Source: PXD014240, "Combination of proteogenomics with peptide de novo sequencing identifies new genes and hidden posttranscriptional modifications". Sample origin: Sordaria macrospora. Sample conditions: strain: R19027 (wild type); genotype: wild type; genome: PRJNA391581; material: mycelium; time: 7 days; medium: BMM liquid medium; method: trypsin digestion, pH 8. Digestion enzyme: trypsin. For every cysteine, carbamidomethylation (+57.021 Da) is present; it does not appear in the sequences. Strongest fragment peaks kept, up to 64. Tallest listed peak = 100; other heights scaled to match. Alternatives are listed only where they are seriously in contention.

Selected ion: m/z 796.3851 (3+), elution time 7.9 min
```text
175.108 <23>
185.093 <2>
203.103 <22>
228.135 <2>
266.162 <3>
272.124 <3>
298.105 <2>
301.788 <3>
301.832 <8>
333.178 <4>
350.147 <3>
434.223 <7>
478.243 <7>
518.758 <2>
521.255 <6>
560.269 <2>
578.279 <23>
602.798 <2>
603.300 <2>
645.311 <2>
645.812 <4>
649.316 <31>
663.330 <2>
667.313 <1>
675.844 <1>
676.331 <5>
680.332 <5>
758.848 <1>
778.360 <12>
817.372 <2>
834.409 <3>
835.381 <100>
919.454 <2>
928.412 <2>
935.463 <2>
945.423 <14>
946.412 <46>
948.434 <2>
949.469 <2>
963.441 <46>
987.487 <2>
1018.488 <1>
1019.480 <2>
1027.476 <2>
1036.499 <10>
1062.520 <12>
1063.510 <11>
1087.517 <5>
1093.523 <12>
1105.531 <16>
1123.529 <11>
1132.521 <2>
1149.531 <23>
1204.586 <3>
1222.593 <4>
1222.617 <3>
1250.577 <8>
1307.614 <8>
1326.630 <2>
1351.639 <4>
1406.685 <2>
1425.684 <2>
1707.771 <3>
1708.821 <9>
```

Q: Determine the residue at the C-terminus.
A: Lysine [K].

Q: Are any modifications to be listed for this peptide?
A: No modifications to list.

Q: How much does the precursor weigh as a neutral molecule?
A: With 1.00728 as the proton mass, (m/z − 1.00728) × 3 = 2386.133 Da.

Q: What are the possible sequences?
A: TTPDHKPTASTTSVQGEAGSTGEK (99%)

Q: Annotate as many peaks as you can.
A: 175.108 [a2], 185.093 [b2-18], 203.103 [b2], 228.135 [int(VQ)], 266.162 [int(HK)], 333.178 [y3], 350.147 [int(PDH)], 434.223 [y4], 478.243 [int(PDHK)], 518.758 [b10(2+)], 521.255 [y5], 560.269 [y6-18], 578.279 [y6], 649.316 [y7], 663.330 [b13(2+)], 667.313 [y14-18(2+)], 676.331 [y14(2+)], 680.332 [b6], 778.360 [y8], 817.372 [y9-18], 835.381 [y9], 945.423 [y10-18], 946.412 [y10-17], 949.469 [b9], 963.441 [y10], 1018.488 [b10-18], 1019.480 [b10-17], 1036.499 [b10], 1062.520 [y11], 1132.521 [y12-17], 1149.531 [y12], 1250.577 [y13], 1307.614 [b13-18], 1351.639 [y14], 1406.685 [b14-18], 1707.771 [y18]

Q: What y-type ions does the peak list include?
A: y3, y4, y5, y6, y7, y8, y9, y10, y11, y12, y13, y14 and y18.

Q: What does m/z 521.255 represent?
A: For m/z 521.255, the assignment is y5: the last 5 residues (STGEK), charge 1+.

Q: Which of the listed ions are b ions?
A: b2, b6, b9, b10 and b13.